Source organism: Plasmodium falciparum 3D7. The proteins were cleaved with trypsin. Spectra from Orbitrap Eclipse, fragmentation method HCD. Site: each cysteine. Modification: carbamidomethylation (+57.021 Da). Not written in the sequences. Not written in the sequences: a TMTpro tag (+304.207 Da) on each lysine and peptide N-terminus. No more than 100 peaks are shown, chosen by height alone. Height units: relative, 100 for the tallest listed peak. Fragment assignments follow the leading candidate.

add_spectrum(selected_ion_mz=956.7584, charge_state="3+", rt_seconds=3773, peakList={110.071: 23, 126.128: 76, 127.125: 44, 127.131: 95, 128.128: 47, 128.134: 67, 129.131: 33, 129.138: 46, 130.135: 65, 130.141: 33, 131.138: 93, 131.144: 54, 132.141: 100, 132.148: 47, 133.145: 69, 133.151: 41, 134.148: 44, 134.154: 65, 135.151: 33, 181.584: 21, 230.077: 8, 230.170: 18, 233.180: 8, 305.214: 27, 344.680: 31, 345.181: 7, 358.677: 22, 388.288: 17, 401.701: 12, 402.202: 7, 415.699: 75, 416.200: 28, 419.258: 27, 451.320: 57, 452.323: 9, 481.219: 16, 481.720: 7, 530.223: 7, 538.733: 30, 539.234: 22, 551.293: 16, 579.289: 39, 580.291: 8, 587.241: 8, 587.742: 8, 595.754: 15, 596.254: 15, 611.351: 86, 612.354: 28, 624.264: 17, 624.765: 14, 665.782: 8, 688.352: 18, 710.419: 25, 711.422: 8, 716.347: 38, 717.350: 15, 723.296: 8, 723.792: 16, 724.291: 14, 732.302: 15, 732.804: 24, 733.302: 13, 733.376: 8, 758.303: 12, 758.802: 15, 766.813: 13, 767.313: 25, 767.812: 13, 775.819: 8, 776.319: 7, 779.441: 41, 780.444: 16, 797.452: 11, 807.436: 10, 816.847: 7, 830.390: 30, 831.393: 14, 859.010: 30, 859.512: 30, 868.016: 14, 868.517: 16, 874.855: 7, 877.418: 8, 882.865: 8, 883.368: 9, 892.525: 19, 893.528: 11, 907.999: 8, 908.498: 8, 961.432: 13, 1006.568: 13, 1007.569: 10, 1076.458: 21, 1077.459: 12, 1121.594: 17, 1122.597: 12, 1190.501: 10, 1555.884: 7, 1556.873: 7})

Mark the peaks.
132.141: reporter, 127.131: reporter, 131.138: reporter, 611.351: y2, 126.128: reporter, 415.699: b4++, 133.145: reporter, 128.134: reporter, 134.154: reporter, 130.135: reporter, 451.320: y1, 131.144: reporter, 132.148: reporter, 128.128: reporter, 129.138: reporter, 127.125: reporter, 134.148: reporter, 133.151: reporter, 779.441: y4-H3PO4, 579.289: b2, 716.347: b3, 135.151: reporter, 130.141: reporter, 129.131: reporter, 538.733: b6++, 830.390: b4, 416.200: b4++ isotope, 612.354: y2 isotope, 419.258: b1, 305.214: whole tag, 710.419: y3, 732.804: b10++ isotope, 110.071: immonium H, 358.677: b3++, 539.234: b6++ isotope, 1076.458: b6, 892.525: y5-H3PO4, 688.352: a3, 624.264: b8++, 1121.594: y7-H3PO4, 551.293: a2, 481.219: b5++, 780.444: y4-H3PO4 isotope, 723.792: b10-NH3++, 732.302: b10++, 596.254: b7++ isotope, 717.350: b3 isotope, 595.754: b7++, 831.393: b4 isotope, 724.291: b10-NH3++ isotope, 624.765: b8++ isotope, 733.302: b10++ 2nd isotope, 1006.568: y6-H3PO4, 961.432: b5, 766.813: b11-H2O++, 1077.459: b6 isotope, 1122.597: y7-H3PO4 isotope, 893.528: y5-H3PO4 isotope, 1190.501: b7, 1007.569: y6-H3PO4 isotope, 452.323: y1 isotope, 883.368: b13++ isotope, 711.422: y3 isotope, 230.077: internal DN, 587.742: b7-NH3++ isotope, 723.296: b10-H2O++, 665.782: b9-H2O++, 580.291: b2 isotope, 882.865: b13++, 775.819: b11++, 877.418: y4, 587.241: b7-NH3++, 481.720: b5++ isotope, 776.319: b11++ isotope, 816.847: b12-NH3++, 530.223: b6-NH3++

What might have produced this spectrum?
NCHNMDNGTDSVDNLS[Phospho]VCK, 0.99

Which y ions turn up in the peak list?
y1, y2, y3 and y4.